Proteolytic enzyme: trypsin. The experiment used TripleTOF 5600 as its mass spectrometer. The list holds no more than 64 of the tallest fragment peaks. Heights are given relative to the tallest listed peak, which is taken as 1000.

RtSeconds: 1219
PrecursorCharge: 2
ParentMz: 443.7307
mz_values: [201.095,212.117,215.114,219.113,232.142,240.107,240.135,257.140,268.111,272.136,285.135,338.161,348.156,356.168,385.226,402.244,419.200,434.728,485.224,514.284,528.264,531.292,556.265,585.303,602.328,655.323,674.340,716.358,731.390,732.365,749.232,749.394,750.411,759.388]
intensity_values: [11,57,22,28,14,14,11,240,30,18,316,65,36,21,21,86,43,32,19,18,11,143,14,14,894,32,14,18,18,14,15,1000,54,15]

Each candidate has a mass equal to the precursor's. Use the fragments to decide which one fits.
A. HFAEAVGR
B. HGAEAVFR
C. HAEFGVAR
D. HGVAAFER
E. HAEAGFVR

A fits best. Looking at matched b and y ions, we get 8 for A, 1 for B, 2 for C, 1 for D and 1 for E.

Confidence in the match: very strong, 99%
Matched peaks:
232.142  y2
402.244  y4
531.292  y5
602.328  y6
749.394  y7
285.135  b2
356.168  b3
655.323  b6
215.114  y2-NH3
385.226  y4-NH3
585.303  y6-NH3
731.390  y7-H2O
732.365  y7-NH3
338.161  b3-H2O
257.140  a2
434.728  precursor-H2O(2+)
219.113  internal FA
348.156  internal FAE